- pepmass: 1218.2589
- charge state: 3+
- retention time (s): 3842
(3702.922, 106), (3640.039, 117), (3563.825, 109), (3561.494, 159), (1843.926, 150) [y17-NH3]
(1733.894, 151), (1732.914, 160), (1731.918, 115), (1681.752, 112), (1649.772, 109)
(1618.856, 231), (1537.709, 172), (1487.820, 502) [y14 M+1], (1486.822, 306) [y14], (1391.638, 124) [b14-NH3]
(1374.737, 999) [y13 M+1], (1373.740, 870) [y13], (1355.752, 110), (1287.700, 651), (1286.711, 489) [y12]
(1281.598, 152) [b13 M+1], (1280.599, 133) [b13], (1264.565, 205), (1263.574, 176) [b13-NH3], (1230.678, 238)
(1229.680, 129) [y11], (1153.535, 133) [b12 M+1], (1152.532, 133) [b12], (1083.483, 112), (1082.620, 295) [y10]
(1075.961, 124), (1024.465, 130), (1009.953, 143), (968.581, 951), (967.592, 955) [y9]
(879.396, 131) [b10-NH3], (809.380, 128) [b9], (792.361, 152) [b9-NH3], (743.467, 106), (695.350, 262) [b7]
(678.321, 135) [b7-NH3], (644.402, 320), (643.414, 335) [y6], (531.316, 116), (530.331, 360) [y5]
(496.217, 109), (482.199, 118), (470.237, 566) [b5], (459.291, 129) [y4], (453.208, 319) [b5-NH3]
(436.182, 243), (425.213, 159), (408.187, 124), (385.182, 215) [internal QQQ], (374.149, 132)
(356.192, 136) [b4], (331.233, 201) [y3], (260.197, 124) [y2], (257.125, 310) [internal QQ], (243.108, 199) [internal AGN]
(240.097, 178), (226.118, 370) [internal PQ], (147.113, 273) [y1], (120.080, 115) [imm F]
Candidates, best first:
  LAGNNPQGGSQQQQQQQQN[Deamidated]MLSGFDPQVLAQALK, outside chance
  LAGNNPQGGSQQQQQ[Deamidated]QQQNMLSGFDPQVLAQALK, outside chance
  LAGNNPQGGSQQQQQQQQ[Deamidated]NMLSGFDPQVLAQALK, outside chance
  LAGNNPQGGSQQQQ[Deamidated]QQQQNMLSGFDPQVLAQALK, outside chance
Positional isomers that this scan does not fully resolve.

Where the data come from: Conditions of this sample: organism: Brassica napus; material: rapeseed protein isolate; extract: alkaline extraction, acid precipitation, soluble at pH 7.2, ultrafiltration 3 kDa. The protease used was trypsin. The spectra come from Orbitrap Exploris 480, and fragmentation was by HCD.